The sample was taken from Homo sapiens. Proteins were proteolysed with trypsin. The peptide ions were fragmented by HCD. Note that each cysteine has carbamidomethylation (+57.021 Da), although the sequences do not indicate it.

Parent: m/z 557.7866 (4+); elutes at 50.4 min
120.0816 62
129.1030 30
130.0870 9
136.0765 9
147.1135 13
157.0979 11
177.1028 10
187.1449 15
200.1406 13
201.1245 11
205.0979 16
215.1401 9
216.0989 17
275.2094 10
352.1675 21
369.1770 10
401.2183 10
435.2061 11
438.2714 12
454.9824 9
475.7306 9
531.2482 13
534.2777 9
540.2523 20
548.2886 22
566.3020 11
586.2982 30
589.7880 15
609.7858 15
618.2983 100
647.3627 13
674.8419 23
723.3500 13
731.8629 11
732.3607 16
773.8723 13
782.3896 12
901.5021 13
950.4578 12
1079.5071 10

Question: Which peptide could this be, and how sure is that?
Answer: FGFLTVTNLGVENM(ox)NHYKK
ID confidence: confident, 99%
Other possibilities: none

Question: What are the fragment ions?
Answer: y10++ at 618.2983, imm. F at 120.0816, y1-H2O at 129.1030, y10-CH4SO++ at 586.2982, y11++ at 674.8419, b5-H2O at 548.2886, b3 at 352.1675, y8++ at 540.2523, internal TN at 216.0989, b2 at 205.0979, y12++ 13C at 732.3607, y10-NH3++ at 609.7858, internal LT-CO at 187.1449, y9++ at 589.7880, y1 at 147.1135, y12-NH3++ at 723.3500, y8-H2O++ at 531.2482, b6-H2O at 647.3627, y13-NH3++ at 773.8723, y3 at 438.2714, y13++ at 782.3896, y7 at 950.4578, b5 at 566.3020, y12++ at 731.8629, internal TV at 201.1245, internal GV at 157.0979, y8 at 1079.5071, y2 at 275.2094, a2 at 177.1028, internal LT at 215.1401, y1-NH3 at 130.0870, y7++ at 475.7306, imm. Y at 136.0765

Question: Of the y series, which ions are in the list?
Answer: y1, y2, y3, y7, y8, y9, y10, y11, y12 and y13.

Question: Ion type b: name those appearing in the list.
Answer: b2, b3 and b5.

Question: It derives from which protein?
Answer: Tyrosine-protein phosphatase non-receptor type 9 (PTPN9, P43378), residues 426 to 444.